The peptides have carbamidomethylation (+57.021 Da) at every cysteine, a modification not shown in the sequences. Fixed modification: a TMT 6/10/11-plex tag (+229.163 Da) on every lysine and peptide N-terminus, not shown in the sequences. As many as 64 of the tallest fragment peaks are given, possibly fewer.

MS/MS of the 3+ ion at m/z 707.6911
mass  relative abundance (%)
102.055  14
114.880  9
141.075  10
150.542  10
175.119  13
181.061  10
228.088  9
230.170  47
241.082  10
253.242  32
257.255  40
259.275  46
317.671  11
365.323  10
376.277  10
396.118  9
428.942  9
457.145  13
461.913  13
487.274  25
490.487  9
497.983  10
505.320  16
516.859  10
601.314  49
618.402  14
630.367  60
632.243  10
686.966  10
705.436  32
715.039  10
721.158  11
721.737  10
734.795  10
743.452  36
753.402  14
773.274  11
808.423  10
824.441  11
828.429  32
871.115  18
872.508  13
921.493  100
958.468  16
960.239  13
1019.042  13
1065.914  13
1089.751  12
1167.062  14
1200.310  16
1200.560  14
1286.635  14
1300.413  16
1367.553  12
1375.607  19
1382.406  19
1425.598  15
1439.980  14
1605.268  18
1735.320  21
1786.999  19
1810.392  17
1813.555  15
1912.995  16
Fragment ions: 175.119 -> y1; 753.402 -> y6; 824.441 -> y7; 921.493 -> y8; 487.274 -> b2; 601.314 -> b3; 958.468 -> b6; 1200.560 -> b8; 102.055 -> imm(E); 230.170 -> intact tag
Sequence: QENIDENQPANVFFAR
Assignment confidence: probable
Next best: n/a
Mods: only the fixed ones
Elemental formula: C90[13C]4H142N25[15N]O30
Monoisotopic mass: 2120.0490 Da
Species: Mytilus galloprovincialis
Neutral mass: 2120.051 Da
Order not fixed by the main ion series: Q1-E2, I4-E6, N7-Q8, N11-A15

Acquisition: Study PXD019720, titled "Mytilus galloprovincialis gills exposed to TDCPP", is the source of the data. The specimen is from Mytilus galloprovincialis. The sample: run type: fraction series; material: gills; mixed conditions: control, solvent control (acetone) and TDCPP 10 µg/L at 7 and 28 days; extract: high pH reversed-phase peptide fraction; fraction: fraction 3. Cleavage enzyme: trypsin. Measurements were performed with LTQ Orbitrap Elite as the instrument.